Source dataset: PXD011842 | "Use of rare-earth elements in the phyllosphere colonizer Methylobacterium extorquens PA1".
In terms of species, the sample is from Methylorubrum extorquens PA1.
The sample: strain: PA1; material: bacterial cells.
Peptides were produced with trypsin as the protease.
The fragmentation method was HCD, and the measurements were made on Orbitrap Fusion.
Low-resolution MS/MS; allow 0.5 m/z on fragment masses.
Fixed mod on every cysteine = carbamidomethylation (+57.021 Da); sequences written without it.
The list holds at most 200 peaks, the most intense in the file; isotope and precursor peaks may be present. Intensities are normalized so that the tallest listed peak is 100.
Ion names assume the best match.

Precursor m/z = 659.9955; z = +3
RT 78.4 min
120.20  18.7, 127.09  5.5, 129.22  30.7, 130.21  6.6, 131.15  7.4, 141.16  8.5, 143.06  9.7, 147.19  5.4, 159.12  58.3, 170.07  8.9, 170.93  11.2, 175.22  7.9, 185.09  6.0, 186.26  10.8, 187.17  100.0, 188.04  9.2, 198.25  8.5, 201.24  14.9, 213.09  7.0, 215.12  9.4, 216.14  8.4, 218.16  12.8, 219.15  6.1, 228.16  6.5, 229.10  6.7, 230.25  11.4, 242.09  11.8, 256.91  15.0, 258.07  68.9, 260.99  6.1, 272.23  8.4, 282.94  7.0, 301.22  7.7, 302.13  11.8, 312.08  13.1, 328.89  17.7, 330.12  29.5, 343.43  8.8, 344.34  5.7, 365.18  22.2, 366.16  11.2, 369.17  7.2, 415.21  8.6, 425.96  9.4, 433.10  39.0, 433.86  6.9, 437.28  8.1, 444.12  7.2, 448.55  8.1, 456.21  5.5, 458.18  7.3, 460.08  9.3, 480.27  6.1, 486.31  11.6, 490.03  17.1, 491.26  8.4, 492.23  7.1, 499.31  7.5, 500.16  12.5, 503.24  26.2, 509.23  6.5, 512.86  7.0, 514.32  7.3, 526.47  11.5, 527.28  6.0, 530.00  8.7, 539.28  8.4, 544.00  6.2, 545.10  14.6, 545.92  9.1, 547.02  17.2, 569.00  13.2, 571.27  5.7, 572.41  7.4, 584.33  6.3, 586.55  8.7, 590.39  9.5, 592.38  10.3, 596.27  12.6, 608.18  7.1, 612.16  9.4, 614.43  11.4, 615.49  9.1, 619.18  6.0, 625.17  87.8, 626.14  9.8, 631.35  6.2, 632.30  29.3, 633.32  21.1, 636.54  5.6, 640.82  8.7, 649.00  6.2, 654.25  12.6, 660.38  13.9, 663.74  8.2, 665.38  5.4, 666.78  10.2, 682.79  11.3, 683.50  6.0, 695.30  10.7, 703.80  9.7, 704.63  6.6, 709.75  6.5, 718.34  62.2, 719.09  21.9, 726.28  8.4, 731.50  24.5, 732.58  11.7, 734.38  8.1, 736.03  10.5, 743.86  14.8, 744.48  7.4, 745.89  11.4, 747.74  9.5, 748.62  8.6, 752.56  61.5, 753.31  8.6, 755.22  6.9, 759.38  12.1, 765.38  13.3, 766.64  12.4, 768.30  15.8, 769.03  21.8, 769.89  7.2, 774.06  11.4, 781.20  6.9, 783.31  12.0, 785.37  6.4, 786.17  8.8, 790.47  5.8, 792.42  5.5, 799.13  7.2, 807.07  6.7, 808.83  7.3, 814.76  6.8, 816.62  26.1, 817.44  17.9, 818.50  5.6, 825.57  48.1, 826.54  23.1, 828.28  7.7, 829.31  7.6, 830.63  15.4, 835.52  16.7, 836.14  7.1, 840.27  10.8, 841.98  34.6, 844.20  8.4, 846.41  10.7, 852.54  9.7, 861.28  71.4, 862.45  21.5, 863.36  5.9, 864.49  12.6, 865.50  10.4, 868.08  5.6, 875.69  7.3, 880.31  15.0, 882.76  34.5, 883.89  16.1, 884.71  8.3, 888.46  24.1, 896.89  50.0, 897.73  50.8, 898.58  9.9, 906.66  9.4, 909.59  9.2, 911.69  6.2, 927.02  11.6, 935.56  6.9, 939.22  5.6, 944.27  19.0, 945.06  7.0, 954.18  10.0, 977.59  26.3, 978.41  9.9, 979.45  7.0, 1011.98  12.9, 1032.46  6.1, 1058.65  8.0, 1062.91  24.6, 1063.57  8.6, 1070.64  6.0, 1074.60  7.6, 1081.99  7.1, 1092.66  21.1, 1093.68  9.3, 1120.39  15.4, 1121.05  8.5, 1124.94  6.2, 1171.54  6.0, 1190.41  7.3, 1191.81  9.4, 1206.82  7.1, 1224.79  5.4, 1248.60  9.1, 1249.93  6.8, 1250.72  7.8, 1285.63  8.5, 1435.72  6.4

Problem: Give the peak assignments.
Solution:
- 147.19: y1 +K
- 218.16: y2 +A
- 365.18: y3 +F
- 480.27: y4 +D
- 765.38: y6 +RE
- 864.49: y7 +V
- 433.10: y7++
- 1092.66: y9 +LD
- 547.02: y9++
- 596.27: y10++ +V
- 1248.60: y11 +G
- 625.17: y11++
- 718.34: y12++ +W
- 768.30: y13++ +T
- 825.57: y14++ +N
- 861.28: y15++ +A
- 896.89: y16++ +A
- 187.17: b2 +DA
- 258.07: b3 +A
- 654.25: p-H2O+++
- 120.20: immonium F
- 159.12: immonium W
- 1093.68: y9 13C

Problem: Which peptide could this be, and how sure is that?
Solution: DAAANTWGVLDVREDFAK
Reliability: 99%

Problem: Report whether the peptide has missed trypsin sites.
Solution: 1; cleavage was missed after R13.

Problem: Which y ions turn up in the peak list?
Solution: y1, y2, y3, y4, y6, y7, y9, y10, y11, y12, y13, y14, y15 and y16.

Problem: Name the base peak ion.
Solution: At m/z 187.17 the ion is b2, which denotes the first 2 residues (DA), charge 1+.

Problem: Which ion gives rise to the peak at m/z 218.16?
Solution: m/z 218.16 is y2: the last 2 residues (AK), charge 1+.